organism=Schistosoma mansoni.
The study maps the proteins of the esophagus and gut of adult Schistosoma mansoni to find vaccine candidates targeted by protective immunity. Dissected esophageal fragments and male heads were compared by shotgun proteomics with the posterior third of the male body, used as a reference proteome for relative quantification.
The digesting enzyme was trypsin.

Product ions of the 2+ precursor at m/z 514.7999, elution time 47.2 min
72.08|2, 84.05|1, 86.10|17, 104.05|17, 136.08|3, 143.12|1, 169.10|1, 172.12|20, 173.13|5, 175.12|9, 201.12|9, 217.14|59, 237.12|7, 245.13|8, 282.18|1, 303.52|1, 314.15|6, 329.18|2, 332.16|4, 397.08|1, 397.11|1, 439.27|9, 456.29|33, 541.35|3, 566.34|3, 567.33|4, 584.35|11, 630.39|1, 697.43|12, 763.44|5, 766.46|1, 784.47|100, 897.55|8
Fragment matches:
84.05	Imm-Q-NH3
86.10	Imm-L/I
104.05	Imm-M
169.10	internal PA
173.13	internal IS-CO
175.12	y1
201.12	internal IS
217.14	a2
245.13	b2
282.18	internal PAL
314.15	b3-H2O
329.18	internal SLQ
332.16	b3
439.27	y4-NH3
456.29	y4
567.33	y5-NH3
584.35	y5
697.43	y6
766.46	y7-H2O
784.47	y7
897.55	y8
Putative peptide: MISLQPALR, probability 99%
PTMs: none
Elemental formula: C45H81N13O12S
Precursor mass error: +0.4 ppm
Matched intensity: 86%
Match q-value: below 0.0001
Protein: Superoxide dismutase (G4VSQ5)
Residues: 76-84
Species: Schistosoma mansoni
Measured neutral mass: 1027.585 Da
Order not shown by the fragments: P6-L8